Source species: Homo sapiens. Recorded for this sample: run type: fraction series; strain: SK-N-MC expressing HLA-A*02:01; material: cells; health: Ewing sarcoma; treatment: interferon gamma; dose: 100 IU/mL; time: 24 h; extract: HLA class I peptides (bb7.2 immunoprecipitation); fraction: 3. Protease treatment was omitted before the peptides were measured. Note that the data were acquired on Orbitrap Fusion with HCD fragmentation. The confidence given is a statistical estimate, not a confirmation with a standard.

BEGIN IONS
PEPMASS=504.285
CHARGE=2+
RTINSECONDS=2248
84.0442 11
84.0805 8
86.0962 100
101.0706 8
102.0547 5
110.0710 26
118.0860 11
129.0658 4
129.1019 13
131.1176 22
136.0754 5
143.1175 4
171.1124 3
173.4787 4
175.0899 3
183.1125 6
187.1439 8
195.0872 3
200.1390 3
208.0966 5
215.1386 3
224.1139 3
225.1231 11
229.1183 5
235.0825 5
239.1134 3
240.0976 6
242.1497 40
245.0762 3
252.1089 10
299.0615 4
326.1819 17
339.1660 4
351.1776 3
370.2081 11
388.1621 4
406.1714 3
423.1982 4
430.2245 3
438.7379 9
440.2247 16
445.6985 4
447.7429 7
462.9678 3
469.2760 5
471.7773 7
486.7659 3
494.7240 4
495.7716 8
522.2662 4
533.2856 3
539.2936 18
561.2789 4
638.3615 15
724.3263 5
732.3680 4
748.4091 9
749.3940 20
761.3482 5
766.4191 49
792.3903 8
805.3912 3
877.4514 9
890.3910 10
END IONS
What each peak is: 326.1819 y3, 440.2247 y4, 539.2936 y5, 638.3615 y6, 766.4191 y7, 447.7429 y8++, 242.1497 b2, 370.2081 b3, 469.2760 b4, 438.7379 b8++, 171.1124 y2-H2O, 423.1982 y4-NH3, 522.2662 y5-NH3, 749.3940 y7-NH3, 877.4514 y8-NH3, 225.1231 b2-NH3, 430.2245 b8-NH3++, 495.7716 parent-NH3++, 195.0872 int. HG, 224.1139 int. NH-CO, 252.1089 int. NH, 351.1776 int. VNH, 84.0442 immonium Q-NH3, 86.0962 immonium L/I, 101.0706 immonium Q, 110.0710 immonium H
Interpretation: IQQVVNHGL
Assignment confidence: firm
PTMs: none; Chemical formula: C44H74N14O13; Share of listed intensity explained: 66%; Bonds covered: 7 of 8; From protein: Importin subunit alpha-1 (KPNA2, P52292); Observed mass: 1006.555 Da